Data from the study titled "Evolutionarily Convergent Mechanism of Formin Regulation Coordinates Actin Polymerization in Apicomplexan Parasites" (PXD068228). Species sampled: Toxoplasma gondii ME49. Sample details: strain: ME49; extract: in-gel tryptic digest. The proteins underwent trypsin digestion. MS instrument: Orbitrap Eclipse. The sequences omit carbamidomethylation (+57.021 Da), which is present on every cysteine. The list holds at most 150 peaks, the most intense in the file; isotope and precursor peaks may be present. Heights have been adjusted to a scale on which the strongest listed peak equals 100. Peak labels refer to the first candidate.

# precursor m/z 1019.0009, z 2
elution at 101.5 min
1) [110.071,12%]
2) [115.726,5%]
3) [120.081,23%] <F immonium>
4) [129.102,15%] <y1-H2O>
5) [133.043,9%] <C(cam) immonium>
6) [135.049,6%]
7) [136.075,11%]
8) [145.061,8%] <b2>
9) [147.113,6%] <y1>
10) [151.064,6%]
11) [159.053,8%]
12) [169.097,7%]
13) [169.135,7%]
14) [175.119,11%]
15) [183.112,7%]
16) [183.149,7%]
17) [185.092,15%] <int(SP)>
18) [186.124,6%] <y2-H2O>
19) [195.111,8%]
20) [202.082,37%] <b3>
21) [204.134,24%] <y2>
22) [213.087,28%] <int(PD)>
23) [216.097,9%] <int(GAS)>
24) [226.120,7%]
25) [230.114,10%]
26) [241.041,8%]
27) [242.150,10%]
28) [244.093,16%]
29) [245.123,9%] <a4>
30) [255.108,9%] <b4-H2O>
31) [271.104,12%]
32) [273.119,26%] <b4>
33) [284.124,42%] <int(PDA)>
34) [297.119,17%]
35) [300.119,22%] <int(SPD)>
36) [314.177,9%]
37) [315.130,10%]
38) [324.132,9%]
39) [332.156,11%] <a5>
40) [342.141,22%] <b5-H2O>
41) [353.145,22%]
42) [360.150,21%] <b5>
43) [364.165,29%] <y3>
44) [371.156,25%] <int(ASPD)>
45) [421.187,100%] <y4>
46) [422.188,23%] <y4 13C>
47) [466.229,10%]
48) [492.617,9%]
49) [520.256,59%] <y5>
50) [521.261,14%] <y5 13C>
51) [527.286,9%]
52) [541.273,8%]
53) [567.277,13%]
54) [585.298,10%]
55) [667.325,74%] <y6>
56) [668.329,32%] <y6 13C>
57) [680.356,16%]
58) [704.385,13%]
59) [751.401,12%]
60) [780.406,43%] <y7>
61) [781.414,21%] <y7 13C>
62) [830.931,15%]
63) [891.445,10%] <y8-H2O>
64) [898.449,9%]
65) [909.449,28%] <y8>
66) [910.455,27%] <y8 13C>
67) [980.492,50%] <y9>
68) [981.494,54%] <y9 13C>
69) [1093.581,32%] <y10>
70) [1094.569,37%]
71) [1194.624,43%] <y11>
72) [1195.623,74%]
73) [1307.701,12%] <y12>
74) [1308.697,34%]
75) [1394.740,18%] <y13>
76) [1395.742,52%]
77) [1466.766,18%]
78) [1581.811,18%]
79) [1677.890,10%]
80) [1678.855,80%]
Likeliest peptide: SGGASPDASLTLAEIFVGCGK, 99%
Mods: only the fixed ones | Molecular formula: C87H141N23O31S | Calculated mass: 2035.9885 Da | Precursor error: -0.6 ppm | Intensity explained: 61% | Protein: Tetratricopeptide repeat-containing protein (TGME49_255340, A0A125YQ18) | Taxon: Toxoplasma gondii